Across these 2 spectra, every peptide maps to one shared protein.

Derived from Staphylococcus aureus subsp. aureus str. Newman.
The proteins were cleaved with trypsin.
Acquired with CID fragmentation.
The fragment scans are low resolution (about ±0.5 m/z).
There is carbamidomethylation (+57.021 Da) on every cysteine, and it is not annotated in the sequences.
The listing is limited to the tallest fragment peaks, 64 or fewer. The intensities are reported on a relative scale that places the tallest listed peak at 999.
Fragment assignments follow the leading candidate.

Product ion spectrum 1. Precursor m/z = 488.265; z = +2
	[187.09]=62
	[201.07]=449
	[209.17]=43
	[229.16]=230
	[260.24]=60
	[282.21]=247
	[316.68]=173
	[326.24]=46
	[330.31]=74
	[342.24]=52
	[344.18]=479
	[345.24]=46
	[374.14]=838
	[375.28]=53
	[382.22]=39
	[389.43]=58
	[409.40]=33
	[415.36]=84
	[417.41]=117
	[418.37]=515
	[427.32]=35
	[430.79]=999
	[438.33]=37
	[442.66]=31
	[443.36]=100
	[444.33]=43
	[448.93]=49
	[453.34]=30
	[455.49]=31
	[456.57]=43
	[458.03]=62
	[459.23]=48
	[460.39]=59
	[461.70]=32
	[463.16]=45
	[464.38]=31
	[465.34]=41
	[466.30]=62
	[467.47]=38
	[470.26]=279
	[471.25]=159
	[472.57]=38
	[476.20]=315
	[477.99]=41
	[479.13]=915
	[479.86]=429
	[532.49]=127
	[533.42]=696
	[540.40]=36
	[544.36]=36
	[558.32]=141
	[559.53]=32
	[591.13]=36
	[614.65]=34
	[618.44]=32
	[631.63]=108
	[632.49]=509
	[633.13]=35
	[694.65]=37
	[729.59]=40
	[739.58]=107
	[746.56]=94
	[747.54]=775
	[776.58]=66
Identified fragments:
y7^2: 430.79
prec-H2O^2: 479.13
y6^2: 374.14
y6: 747.54
y4: 533.42
y3: 418.37
y5: 632.49
b3: 344.18
a2: 201.07
y2: 282.21
b2: 229.16
y5^2: 316.68
b5: 558.32
b4: 443.36
b3-H2O: 326.24
b5-H2O: 540.40
Candidates, best first:
1. DLDVDK[Label:13C(6)15N(2)]PR[Label:13C(6)15N(4)]	near certain, 99%

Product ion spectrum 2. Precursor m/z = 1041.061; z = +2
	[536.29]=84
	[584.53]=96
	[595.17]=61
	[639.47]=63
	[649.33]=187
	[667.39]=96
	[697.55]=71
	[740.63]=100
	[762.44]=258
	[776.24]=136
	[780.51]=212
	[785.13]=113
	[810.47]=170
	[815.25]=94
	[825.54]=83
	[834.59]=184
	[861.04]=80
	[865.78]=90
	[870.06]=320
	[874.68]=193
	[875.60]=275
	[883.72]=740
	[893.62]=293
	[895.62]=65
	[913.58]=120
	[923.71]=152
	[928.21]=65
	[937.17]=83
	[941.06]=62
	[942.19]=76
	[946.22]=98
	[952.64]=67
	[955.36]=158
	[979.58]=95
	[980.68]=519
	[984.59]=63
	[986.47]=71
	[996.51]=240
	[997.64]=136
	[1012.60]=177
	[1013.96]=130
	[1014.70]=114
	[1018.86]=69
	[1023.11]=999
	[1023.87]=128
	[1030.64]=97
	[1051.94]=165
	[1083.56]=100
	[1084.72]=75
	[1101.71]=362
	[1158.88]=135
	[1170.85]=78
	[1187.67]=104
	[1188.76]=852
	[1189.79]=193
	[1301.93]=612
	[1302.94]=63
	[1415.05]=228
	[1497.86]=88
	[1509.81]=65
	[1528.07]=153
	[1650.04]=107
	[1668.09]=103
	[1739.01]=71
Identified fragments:
y12: 1188.76
y17^2: 883.72
y13: 1301.93
y10: 980.68
b10: 1101.71
b17^2: 870.06
b8: 893.62
b8-H2O: 875.60
b7-H2O: 762.44
y14: 1415.05
b7: 780.51
y12 13C: 1189.79
y17-H2O^2: 874.68
b16^2: 834.59
b9-H2O: 1012.60
y15: 1528.07
y9: 923.71
b11: 1158.88
b18^2: 913.58
b15^2: 785.13
b16-H2O: 1650.04
b16: 1668.09
b9: 1030.64
y6: 584.53
b6: 667.39
y16^2: 815.25
b14: 1497.86
b5-H2O: 536.29
y12-H2O: 1170.85
b17: 1739.01
y7: 697.55
y13 13C: 1302.94
a6: 639.47
y18^2: 941.06
y12^2: 595.17
Candidates, best first:
1. EADHTLLLHAGPEIAVASTK[Label:13C(6)15N(2)]	near certain, 99%

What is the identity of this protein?
Glutamine--fructose-6-phosphate aminotransferase [isomerizing] (glmS, P64227).

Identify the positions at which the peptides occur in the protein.
EADHTLLLHAGPEIAVASTK (382-401), DLDVDKPR (585-592).

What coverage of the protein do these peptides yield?
28 of the 601 residues, or 5%.